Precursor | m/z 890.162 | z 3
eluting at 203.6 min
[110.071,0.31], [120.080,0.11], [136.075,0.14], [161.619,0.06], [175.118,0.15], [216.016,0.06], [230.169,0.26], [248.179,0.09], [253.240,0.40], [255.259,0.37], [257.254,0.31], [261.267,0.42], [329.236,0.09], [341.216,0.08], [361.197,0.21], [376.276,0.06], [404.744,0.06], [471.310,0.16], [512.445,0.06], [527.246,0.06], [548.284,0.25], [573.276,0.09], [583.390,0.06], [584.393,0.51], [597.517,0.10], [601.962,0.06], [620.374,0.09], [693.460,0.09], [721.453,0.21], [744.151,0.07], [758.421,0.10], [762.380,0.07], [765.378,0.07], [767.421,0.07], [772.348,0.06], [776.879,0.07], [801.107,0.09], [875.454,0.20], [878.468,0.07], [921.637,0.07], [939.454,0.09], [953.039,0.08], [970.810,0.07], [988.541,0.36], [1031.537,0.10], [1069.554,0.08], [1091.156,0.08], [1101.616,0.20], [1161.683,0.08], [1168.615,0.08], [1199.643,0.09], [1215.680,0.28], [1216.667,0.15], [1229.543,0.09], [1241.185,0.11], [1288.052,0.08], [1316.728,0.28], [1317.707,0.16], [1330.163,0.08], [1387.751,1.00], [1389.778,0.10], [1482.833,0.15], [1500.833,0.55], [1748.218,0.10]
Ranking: {"[+229.1629]-QLLHSC[+57.0215]TVIATNLLLVDEIMR": "very strong"}
Molecular formula: C114[13C]4H203N30[15N]O34S2 | Intensity explained: 52% | Bonds covered: 15 of 20 | Source protein: T-complex protein 1 subunit zeta (MGAL_10B007667, A0A8B6F9J1) | Taxon: Mytilus galloprovincialis | Order taken from the database: Q1-L2, C6-T7, V16-D17, E18-M20
Fragment ions:
[110.071,0.31] (imm(H)), [120.080,0.11] (none), [136.075,0.14] (none), [161.619,0.06] (none), [175.118,0.15] (y1), [216.016,0.06] (none), [230.169,0.26] (tag ion), [248.179,0.09] (none), [253.240,0.40] (none), [255.259,0.37] (none), [257.254,0.31] (none), [261.267,0.42] (none), [329.236,0.09] (none), [341.216,0.08] (internal NLL), [361.197,0.21] (none), [376.276,0.06] (none), [404.744,0.06] (b5²⁺), [471.310,0.16] (b2), [512.445,0.06] (none), [527.246,0.06] (none), [548.284,0.25] (y4), [573.276,0.09] (none), [583.390,0.06] (none), [584.393,0.51] (b3), [597.517,0.10] (none), [601.962,0.06] (none), [620.374,0.09] (none), [693.460,0.09] (a4), [721.453,0.21] (b4), [744.151,0.07] (none), [758.421,0.10] (none), [762.380,0.07] (y6), [765.378,0.07] (none), [767.421,0.07] (none), [772.348,0.06] (none), [776.879,0.07] (none), [801.107,0.09] (none), [875.454,0.20] (y7), [878.468,0.07] (none), [921.637,0.07] (none), [939.454,0.09] (none), [953.039,0.08] (none), [970.810,0.07] (none), [988.541,0.36] (y8), [1031.537,0.10] (none), [1069.554,0.08] (b7), [1091.156,0.08] (none), [1101.616,0.20] (y9), [1161.683,0.08] (none), [1168.615,0.08] (b8), [1199.643,0.09] (none), [1215.680,0.28] (y10), [1216.667,0.15] (none), [1229.543,0.09] (none), [1241.185,0.11] (none), [1288.052,0.08] (none), [1316.728,0.28] (y11), [1317.707,0.16] (none), [1330.163,0.08] (none), [1387.751,1.00] (y12), [1389.778,0.10] (none), [1482.833,0.15] (y13-H2O), [1500.833,0.55] (y13), [1748.218,0.10] (none)

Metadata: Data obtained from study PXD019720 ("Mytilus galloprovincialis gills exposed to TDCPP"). The material is from Mytilus galloprovincialis. Sample conditions: run type: fraction series; material: gills; mixed conditions: control, solvent control (acetone) and TDCPP 10 µg/L at 7 and 28 days; extract: high pH reversed-phase peptide fraction; fraction: fraction 7. The proteins were cleaved with trypsin. Acquisition was done on LTQ Orbitrap Elite.